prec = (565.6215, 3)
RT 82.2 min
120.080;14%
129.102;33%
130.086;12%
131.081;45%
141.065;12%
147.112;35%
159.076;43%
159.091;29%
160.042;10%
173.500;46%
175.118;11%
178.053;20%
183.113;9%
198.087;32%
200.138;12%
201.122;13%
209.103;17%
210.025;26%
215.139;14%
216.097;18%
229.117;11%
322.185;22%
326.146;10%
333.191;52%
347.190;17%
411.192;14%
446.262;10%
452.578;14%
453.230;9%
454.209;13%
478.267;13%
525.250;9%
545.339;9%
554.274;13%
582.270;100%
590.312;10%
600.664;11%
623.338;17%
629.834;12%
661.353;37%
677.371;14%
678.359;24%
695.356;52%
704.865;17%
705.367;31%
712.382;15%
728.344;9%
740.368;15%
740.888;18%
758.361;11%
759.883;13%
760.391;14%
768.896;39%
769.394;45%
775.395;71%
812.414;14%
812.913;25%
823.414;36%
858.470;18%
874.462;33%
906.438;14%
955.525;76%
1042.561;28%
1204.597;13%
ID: ASGAGATHSPPTDLVWK, confident, 99%
Molecular formula: C75H115N21O24
Calculated mass: 1693.8424 Da
Bond coverage: 11 of 16
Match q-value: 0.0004
Source protein: Prelamin-A/C (Lmna, P48678)
Species: Mus musculus
Stretches of unproven order: G5-T7, P11-D13, L14-V15
Peak annotations: 147.112 (y1+), 333.191 (y2+), 545.339 (y4+), 858.470 (y7+), 955.525 (y8+), 478.267 (y8++), 1042.561 (y9+), 590.312 (y10++), 704.865 (y13++), 768.896 (y15++), 812.414 (y16++), 159.076 (b2+), 216.097 (b3+), 129.102 (y1-H2O+), 130.086 (y1-NH3+), 759.883 (y15-H2O++), 760.391 (y15-NH3++), 141.065 (b2-H2O+), 198.087 (b3-H2O+), 326.146 (b5-H2O+), 131.081 (a2+), 623.338 (int. PPTDLV), 159.091 (imm(W)), 769.394 (y15++ isotope), 812.913 (y16++ isotope)

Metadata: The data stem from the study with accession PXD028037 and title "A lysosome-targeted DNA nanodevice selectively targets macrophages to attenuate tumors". The sample material stems from Mus musculus. The enzyme used for digestion was trypsin. The peptide ions were fragmented by HCD; the mass spectrometer was Orbitrap Fusion Lumos.